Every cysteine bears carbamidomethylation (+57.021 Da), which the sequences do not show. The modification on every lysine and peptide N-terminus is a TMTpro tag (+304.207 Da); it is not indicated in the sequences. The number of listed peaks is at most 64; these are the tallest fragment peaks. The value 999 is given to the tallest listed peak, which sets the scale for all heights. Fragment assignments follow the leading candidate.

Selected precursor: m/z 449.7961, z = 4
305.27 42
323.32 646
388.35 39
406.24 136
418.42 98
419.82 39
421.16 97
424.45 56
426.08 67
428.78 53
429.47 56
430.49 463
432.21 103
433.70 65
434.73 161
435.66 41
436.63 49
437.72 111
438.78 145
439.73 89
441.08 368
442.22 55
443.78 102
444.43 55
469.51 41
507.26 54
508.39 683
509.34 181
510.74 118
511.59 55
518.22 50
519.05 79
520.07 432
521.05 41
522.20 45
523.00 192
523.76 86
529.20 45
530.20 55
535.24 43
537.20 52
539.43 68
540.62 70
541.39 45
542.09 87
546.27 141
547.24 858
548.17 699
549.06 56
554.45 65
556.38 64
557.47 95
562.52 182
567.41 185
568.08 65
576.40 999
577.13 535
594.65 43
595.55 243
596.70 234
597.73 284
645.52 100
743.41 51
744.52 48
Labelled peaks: {"y3^2": 323.32, "y5^2": 430.49, "y2": 508.39, "y2 iso1": 509.34, "b4^2": 520.07, "b5-18^2": 567.41, "b5^2": 576.40, "y3": 645.52}
Peptide candidates:
  KLSTIHGK (90%)
Mods: only the fixed ones
Calculated monoisotopic mass: 1795.1501 Da
Explained intensity: 35%
Source protein: Dedicator of cytokinesis protein 7 (DOCK7, Q96N67)
Position in protein: 1813-1820
Organism: Homo sapiens
Observed mass: 1795.155 Da
Order not shown by the fragments: K1-S3, G7-K8

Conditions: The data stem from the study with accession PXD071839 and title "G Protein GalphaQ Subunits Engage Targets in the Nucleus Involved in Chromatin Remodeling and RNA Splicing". Source organism: Homo sapiens. Sample conditions: strain: HEK293A; material: cells; extract: streptavidin pulldown of biotinylated proteins; multiplexed conditions: Galphaq(Q209L)-TurboID, Galphaq(wild type)-TurboID, TurboID-CaaX control. Digestion protease: trypsin. Instrument: Orbitrap Fusion, CID. Low-resolution MS/MS; allow 0.5 m/z on fragment masses.